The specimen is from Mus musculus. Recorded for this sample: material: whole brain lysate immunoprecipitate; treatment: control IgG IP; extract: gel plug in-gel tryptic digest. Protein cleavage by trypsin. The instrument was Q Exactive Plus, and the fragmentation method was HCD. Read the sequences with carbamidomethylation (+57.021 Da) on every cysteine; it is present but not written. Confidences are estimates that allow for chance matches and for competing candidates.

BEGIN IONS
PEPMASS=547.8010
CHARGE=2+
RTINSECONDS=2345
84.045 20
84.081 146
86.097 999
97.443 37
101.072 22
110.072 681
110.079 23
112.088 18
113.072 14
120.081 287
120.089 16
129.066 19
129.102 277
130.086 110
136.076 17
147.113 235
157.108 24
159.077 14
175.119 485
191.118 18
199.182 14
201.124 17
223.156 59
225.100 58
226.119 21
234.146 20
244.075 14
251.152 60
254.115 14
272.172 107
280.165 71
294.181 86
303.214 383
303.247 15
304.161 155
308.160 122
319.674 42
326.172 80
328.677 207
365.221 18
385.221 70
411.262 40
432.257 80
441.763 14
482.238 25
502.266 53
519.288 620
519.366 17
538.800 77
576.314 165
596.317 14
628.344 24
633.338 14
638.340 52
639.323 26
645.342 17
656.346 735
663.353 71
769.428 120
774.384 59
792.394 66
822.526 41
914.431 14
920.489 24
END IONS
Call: (pyro)-QTLLHSEKR
Conf.: near certain
Modifications: cyclisation to pyroglutamate on the N-terminus | Elemental formula: C47H79N15O15 | Precursor mass error: -0.5 ppm | Cleavages seen: 7 of 8 | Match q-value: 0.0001 | Protein: Protein phosphatase 1 regulatory subunit 12A (Ppp1r12a, Q9DBR7) | Species: Mus musculus | Measured neutral mass: 1093.587 Da | Residues whose order the peaks leave open: Q1-T2
Matched peaks: 84.05 [a1], 84.08 [Imm-K-17], 86.10 [Imm-L/I], 101.07 [Imm-Q], 110.07 [Imm-H], 112.09 [Imm-R-17], 157.11 [y1-18], 175.12 [y1], 223.16 [int LH-28], 225.10 [int HS], 251.15 [int LH], 303.21 [y2], 308.16 [b3-18], 319.67 [y5-18(2+)], 326.17 [b3], 328.68 [y5(2+)], 385.22 [y6(2+)], 432.26 [y3], 441.76 [y7(2+)], 482.24 [int HSEK], 502.27 [y4-17], 519.29 [y4], 538.80 [precursor-18(2+)], 576.31 [b5], 638.34 [y5-18], 639.32 [y5-17], 645.34 [b6-18], 656.35 [y5], 663.35 [b6], 769.43 [y6], 774.38 [b7-18], 792.39 [b7], 920.49 [b8]